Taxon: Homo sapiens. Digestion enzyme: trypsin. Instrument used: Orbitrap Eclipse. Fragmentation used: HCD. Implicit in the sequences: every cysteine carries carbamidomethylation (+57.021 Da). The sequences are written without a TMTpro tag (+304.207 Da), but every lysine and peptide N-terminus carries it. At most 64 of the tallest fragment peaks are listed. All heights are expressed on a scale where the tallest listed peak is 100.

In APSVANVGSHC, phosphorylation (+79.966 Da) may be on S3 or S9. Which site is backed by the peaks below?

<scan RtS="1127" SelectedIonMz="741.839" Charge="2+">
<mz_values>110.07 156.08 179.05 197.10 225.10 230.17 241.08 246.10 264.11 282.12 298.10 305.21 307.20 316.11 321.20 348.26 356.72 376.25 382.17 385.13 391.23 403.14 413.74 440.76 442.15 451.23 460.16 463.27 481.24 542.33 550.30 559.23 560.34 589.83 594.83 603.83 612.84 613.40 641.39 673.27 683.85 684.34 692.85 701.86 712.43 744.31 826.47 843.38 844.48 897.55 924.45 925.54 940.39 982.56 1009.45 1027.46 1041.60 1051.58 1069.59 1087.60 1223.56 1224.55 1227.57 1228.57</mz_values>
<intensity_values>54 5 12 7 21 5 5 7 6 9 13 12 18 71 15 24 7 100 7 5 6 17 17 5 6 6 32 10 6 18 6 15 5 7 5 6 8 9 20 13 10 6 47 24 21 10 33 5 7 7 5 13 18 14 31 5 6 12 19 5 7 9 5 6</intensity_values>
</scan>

y(3)+ at 403.14, y(4)+ at 460.16 and y(5)+ at 559.23: consistent with S3, not with S9. The answer is S3, corresponding to APS(+79.97)VANVGSHC.

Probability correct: 99%
Fragment assignments: 179.05: y(1)+, 316.11: y(2)+, 403.14: y(3)+, 460.16: y(4)+, 559.23: y(5)+, 673.27: y(6)+, 744.31: y(7)+, 843.38: y(8)+, 376.25: b(1)+, 924.45: b(6)+, 298.10: y(2)-H2O+, 385.13: y(3)-H2O+, 442.15: y(4)-H2O+, 1009.45: y(10)-H3PO4+, 542.33: b(3)-H3PO4+, 641.39: b(4)-H3PO4+, 712.43: b(5)-H3PO4+, 826.47: b(6)-H3PO4+, 925.54: b(7)-H3PO4+, 982.56: b(8)-H3PO4+, 1069.59: b(9)-H3PO4+, 603.83: b(10)-H3PO4++, 348.26: a(1)+, 692.85: p-H3PO4++, 197.10: internal-SH-CO, 225.10: internal-SH, 264.11: internal-GSH-H2O, 282.12: internal-GSH, 110.07: imm. H, 305.21: intact tag